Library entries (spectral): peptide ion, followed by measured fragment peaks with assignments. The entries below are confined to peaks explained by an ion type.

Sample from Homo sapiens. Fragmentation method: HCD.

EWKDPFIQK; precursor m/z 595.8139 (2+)
(120.081 104) "F immonium"
(129.102 636) "y1-18"
(130.086 130) "y1-17"
(147.113 186) "y1"
(159.092 64) "W immonium"
(242.150 63) "int(IQ)"
(244.129 60) "int(KD)"
(245.128 140) "int(PF)"
(257.161 194) "y2-18"
(258.144 296) "y2-17"
(275.171 186) "y2"
(288.134 191) "a2"
(298.118 98) "b2-18"
(358.213 99) "int(PFI)"
(360.155 104) "int(DPF)"
(388.255 141) "y3"
(438.253 93) "y7^2"
(473.238 70) "int(DPFI)"
(486.271 91) "int(PFIQ)"
(531.292 69) "y8^2"
(541.240 580) "b4-18"
(559.251 88) "b4"
(586.808 378) "precursor-18^2"
(615.352 72) "y5-17"
(632.376 999) "y5"
(729.395 79) "y6-18"
(747.402 308) "y6"
(785.360 174) "b6-18"
(875.496 263) "y7"
(898.444 165) "b7-18"
Estimated confidence: very high, 99%